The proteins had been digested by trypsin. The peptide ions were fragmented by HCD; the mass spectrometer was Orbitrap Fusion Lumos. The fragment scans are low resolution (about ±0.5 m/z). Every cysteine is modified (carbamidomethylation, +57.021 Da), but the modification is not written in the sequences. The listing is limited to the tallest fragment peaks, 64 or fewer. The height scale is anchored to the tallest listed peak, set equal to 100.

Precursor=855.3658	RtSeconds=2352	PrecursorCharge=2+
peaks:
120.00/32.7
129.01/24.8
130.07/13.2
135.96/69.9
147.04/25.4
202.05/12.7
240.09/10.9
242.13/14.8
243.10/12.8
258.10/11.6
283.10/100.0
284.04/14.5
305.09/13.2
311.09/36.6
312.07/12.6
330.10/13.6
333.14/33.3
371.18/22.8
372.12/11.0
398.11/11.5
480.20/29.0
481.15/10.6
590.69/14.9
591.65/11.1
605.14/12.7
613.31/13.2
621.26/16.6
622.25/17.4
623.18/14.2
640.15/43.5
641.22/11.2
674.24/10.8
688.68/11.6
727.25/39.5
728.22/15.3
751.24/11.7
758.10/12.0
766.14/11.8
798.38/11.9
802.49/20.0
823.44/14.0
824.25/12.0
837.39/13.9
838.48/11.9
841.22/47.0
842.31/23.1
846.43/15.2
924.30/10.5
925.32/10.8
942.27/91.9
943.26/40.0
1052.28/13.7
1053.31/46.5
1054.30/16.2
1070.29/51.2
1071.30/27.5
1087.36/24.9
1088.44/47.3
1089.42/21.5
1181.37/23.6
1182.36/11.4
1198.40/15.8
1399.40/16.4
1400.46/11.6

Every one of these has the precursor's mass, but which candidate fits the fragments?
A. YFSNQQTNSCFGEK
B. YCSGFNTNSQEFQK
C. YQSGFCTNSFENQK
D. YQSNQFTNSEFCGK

Final answer: A, YFSNQQTNSCFGEK. Series b and y, matched ions: 12 for A, 3 for B, 1 for C and 8 for D.

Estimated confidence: high, 99%
Peak annotations: y1 at 147.04; y3 at 333.14; y4 at 480.20; y6 at 727.25; y7 at 841.22; y8 at 942.27; y10 at 1198.40; y12 at 1399.40; b2 at 311.09; b3 at 398.11; y1-H2O at 129.01; y2-H2O at 258.10; y8-H2O at 924.30; y10-NH3 at 1181.37; b6-NH3 at 751.24; b9-H2O at 1052.28; a2 at 283.10; y5-H2O or b5-H2O at 622.25; y5 or b5 at 640.15; b9-NH3 or y9-NH3 at 1053.31; y9 or b9 at 1070.29; parent-H2O 2+ at 846.43; Imm-F at 120.00; y4 M+1 at 481.15; y6 M+1 at 728.22; y7 M+1 at 842.31; y8 M+1 at 943.26; y10-NH3 M+1 at 1182.36; y12 M+1 at 1400.46